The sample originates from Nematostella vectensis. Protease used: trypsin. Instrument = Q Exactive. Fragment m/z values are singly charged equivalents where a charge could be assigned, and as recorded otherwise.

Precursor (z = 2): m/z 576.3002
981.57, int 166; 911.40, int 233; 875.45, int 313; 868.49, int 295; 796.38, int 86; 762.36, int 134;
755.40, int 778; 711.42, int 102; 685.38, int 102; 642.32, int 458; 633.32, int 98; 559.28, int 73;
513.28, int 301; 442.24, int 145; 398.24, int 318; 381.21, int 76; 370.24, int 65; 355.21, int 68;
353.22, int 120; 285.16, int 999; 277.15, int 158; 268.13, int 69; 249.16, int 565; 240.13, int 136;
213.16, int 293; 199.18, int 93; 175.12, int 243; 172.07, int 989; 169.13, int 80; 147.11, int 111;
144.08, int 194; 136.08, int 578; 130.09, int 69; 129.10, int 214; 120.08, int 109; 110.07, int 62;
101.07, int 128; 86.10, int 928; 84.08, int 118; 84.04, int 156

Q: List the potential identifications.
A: YIIEEDTLR - secure, 99%

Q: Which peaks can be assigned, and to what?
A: 84.04 -> E-H2O immonium, 86.10 -> L/I immonium, 136.08 -> Y immonium, 175.12 -> y1, 249.16 -> a2, 277.15 -> b2, 633.32 -> y5, 762.36 -> y6, 875.45 -> y7

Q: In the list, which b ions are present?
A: b2.